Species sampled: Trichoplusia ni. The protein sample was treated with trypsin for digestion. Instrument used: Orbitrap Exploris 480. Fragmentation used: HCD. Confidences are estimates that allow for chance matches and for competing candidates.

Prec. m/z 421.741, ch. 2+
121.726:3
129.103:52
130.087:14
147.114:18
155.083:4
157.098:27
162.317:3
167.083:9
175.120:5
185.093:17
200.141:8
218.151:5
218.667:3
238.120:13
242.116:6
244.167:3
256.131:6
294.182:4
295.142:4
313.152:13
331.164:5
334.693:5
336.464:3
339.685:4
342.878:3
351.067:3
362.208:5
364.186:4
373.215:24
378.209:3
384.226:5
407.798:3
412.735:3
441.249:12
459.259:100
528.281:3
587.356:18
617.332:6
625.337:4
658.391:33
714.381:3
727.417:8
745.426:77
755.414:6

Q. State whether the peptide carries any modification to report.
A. Negative.

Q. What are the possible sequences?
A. PSAKPGSAK
Conf.: 99%

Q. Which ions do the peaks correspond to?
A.
459.259 y5
745.426 y8
129.103 y1-H2O
658.391 y7
157.098 a2
373.215 y8(2+)
147.114 y1
587.356 y6
185.093 b2
130.087 y1-NH3
238.120 b3-H2O
313.152 internal-PGSA
441.249 y5-H2O
167.083 b2-H2O
727.417 y8-H2O
200.141 y2-H2O
256.131 b3
242.116 internal-PGS
384.226 b4
362.208 y4
218.151 y2
294.182 y6(2+)
625.337 b7
155.083 internal-PG
339.685 b8-H2O(2+)
412.735 prec-H2O(2+)

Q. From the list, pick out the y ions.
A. y1, y2, y4, y5, y6, y7 and y8.

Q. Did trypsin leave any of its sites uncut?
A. Zero missed sites.